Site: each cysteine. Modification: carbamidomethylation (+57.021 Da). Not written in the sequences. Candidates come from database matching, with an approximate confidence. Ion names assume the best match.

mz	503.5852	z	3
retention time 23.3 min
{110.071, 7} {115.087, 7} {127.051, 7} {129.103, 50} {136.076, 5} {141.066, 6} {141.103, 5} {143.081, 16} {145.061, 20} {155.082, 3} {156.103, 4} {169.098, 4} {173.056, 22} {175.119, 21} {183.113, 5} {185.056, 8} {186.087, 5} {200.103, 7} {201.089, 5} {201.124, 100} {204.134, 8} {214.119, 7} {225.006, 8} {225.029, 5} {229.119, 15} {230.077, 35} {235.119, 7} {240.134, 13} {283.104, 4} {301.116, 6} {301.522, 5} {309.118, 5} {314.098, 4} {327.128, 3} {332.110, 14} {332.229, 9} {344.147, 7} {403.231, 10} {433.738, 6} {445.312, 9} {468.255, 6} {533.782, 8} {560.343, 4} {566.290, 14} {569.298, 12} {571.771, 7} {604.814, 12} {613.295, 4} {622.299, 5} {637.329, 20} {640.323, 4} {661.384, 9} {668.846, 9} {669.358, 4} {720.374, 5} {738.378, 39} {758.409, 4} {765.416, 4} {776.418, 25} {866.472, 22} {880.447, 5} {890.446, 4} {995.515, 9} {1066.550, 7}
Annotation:
- y1, 175.119
- y3, 403.231
- y4, 566.290
- y5, 637.329
- y6, 738.378
- y7, 866.472
- y7++, 433.738
- y8, 995.515
- y9, 1066.550
- y9++, 533.782
- y10++, 569.298
- y11++, 604.814
- y13++, 668.846
- b2, 173.056
- b3, 230.077
- b4, 301.116
- y6-H2O, 720.374
- b4-H2O, 283.104
- a2, 145.061
- int. GGA, 186.087
- int. GAA, 200.103
- int. AAA, 214.119
- imm(Y), 136.076
Peptide candidates:
1. DGGAAAAEKTAYVER, 0.99
Modifications: none
Theoretical neutral mass: 1507.7267 Da
Error: +4.7 ppm
Explained intensity: 42%
Protein match: Small ribosomal subunit protein uS5 (rpsE, A0ABY6IA55)
Position in protein: 23-37
Protein's organism: Streptomyces peucetius
Measured neutral mass: 1507.734 Da

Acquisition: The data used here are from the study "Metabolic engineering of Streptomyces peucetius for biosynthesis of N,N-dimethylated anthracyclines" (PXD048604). The origin of the sample is Streptomyces peucetius subsp. caesius. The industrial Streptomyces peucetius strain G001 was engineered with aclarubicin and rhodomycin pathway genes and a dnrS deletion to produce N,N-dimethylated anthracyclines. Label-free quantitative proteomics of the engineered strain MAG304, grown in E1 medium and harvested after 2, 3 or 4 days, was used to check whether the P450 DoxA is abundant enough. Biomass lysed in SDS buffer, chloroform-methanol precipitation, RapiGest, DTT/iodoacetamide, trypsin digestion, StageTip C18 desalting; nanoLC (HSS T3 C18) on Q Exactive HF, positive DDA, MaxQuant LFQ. Enzyme: trypsin. The peptide ions were fragmented by HCD; the mass spectrometer was Q Exactive HF.